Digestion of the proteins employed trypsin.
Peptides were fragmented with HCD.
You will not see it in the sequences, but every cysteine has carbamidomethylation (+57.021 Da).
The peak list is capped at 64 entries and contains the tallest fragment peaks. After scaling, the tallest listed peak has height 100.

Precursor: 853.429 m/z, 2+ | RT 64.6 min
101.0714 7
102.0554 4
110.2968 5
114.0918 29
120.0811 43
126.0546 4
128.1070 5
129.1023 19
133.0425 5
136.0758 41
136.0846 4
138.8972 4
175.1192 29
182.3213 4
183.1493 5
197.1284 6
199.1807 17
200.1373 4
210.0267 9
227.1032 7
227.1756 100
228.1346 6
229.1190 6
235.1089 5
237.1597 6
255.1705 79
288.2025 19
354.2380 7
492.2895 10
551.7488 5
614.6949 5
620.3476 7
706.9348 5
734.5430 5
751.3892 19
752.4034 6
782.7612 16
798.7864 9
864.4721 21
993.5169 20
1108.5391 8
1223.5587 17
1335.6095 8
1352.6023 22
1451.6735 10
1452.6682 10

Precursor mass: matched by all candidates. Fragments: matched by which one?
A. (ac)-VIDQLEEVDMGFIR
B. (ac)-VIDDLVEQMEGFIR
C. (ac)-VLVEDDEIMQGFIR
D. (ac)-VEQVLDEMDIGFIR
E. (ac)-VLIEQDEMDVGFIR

C; (ac)-VLVEDDEIMQGFIR. Looking at matched b and y ions, we get 5 for A, 6 for B, 13 for C, 3 for D and 5 for E.

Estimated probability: 0.99
Assigned peaks: y1+ 175.1192, y2+ 288.2025, y4+ 492.2895, y5+ 620.3476, y6+ 751.3892, y7+ 864.4721, y8+ 993.5169, y9+ 1108.5391, y10+ 1223.5587, y11+ 1352.6023, y12+ 1451.6735, b2+ 255.1705, b3+ 354.2380, b2-H2O+ 237.1597, a1+ 114.0918, a2+ 227.1756, int VE 229.1190, Q immonium 101.0714, E immonium 102.0554, F immonium 120.0811, y12+ isotope 1452.6682